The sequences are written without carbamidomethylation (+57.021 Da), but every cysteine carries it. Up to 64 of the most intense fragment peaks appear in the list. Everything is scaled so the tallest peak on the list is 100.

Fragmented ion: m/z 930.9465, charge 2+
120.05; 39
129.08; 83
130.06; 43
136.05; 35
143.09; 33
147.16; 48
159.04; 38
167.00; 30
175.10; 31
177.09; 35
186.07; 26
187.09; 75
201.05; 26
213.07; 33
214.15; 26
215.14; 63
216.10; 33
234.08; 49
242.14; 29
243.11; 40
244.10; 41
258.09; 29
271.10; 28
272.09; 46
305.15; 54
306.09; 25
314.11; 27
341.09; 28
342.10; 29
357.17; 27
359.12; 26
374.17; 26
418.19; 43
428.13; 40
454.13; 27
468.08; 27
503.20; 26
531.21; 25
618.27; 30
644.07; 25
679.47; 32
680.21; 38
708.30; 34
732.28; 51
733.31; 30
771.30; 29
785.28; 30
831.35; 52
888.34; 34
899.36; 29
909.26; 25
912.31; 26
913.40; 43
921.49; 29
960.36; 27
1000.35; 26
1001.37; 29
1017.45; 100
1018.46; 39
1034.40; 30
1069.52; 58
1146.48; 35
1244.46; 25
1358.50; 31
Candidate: DVGSSGPDEGEVNSLLASK - 0.99
Calculated mass: 1859.8749 Da | Precursor mass error: +1.9 ppm | Share of listed intensity explained: 47% | Protein match: Actin-related protein 2/3 complex subunit 5 (A0A913XMZ9) | Protein positions: 29-47 | Precursor neutral mass: 1859.878 Da | Specificity: one end was not made by the enzyme
Assignments:
129.08 y1-18
147.16 y1
187.09 a2
215.14 b2
234.08 y2
244.10 a3
272.09 b3
305.15 y3
341.09 b4-18
359.12 b4
418.19 y4
428.13 b5-18
503.20 b6
531.21 y5
618.27 y6
708.30 y14^2
732.28 y7
733.31 y7 M+1
831.35 y8
960.36 y9
1017.45 y10
1018.46 y10 M+1
1146.48 y11
1244.46 y12-17
1358.50 y13

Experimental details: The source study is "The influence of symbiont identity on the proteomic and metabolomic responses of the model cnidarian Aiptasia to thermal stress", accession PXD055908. The sample was sourced from Exaiptasia diaphana. Sample conditions: material: host tissue fraction (symbionts removed). Proteolytic enzyme: trypsin. Mass spectrometer Orbitrap Fusion Lumos, fragmentation HCD. The fragment scans are low resolution (about ±0.5 m/z).